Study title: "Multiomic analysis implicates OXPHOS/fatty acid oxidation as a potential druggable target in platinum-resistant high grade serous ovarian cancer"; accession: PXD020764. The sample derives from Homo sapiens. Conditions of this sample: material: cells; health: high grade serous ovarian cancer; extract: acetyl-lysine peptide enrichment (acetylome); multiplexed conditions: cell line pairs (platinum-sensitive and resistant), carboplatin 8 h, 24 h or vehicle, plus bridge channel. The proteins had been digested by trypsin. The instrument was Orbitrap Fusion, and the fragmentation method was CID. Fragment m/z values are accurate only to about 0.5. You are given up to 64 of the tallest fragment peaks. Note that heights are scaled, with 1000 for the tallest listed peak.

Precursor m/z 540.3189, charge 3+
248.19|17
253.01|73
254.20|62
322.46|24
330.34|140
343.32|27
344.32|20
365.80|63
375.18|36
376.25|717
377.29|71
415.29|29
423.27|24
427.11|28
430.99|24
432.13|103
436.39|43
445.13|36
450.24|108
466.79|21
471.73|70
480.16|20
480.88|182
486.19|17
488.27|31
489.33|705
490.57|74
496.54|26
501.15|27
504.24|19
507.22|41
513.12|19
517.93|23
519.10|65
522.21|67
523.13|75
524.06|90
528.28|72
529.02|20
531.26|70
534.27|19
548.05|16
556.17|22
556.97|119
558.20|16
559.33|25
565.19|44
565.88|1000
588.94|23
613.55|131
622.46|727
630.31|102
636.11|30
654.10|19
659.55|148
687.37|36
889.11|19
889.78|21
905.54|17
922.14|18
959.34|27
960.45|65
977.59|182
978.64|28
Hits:
  (+229.16)-ISEQSDAK(+42.01)LK(+229.16) (0.99)
Theoretical neutral mass: 1617.9343 Da; Backbone bonds with an ion: 7 of 9; Taxon: Homo sapiens; Measured neutral mass: 1617.935 Da
Peaks accounted for: 330.34 [y3^2+], 343.32 [b1], 376.25 [y1], 377.29 [y1 M+1], 423.27 [y5^2+], 466.79 [y6^2+], 480.88 [b7^2+], 489.33 [y2], 556.97 [b8-18^2+], 559.33 [b3], 565.88 [b8^2+], 613.55 [b9-18^2+], 622.46 [b9^2+], 630.31 [y9-17^2+ or y9-18^2+], 659.55 [y3], 687.37 [b4], 960.45 [b7]